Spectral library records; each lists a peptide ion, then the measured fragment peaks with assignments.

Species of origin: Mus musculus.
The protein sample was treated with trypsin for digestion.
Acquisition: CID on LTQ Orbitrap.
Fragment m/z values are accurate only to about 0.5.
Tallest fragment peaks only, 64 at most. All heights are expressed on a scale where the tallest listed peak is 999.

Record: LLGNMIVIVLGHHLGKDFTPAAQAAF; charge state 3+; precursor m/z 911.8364
* 625.5	29
* 675.4	47 <y7>
* 676.6	27
* 756.8	27
* 803.8	50
* 809.8	97 <b23+++>
* 810.5	29
* 824.0	45
* 827.8	165
* 833.6	548
* 834.6	121
* 837.2	36
* 842.2	36
* 845.6	49
* 848.0	78
* 848.9	30
* 851.5	310
* 852.4	44
* 857.3	999 <b25+++>
* 858.1	119
* 891.4	67
* 897.7	42
* 900.5	63
* 964.4	39
* 985.5	31
* 997.5	37
* 998.6	27
* 1021.4	119 <y10-NH3 or b19-H2O++>
* 1022.2	29
* 1030.4	102 <b19++>
* 1046.9	102 <y20++>
* 1047.8	110
* 1086.7	69
* 1094.9	29
* 1101.1	35
* 1102.2	31
* 1103.4	193 <y21++>
* 1104.2	32
* 1114.5	55
* 1136.4	142
* 1137.3	76
* 1143.7	37
* 1150.0	79
* 1150.7	37
* 1151.5	29
* 1157.9	28
* 1163.1	29
* 1168.8	28 <y22++>
* 1169.7	39
* 1171.9	329
* 1172.8	206
* 1214.0	140 <b23++>
* 1214.9	84
* 1228.4	33
* 1245.6	28
* 1246.6	42
* 1249.5	96 <b24++>
* 1250.4	103
* 1254.5	296 <y24++>
* 1255.4	257
* 1256.3	27
* 1285.1	54
* 1286.0	40
* 1311.0	32
Confidence: firm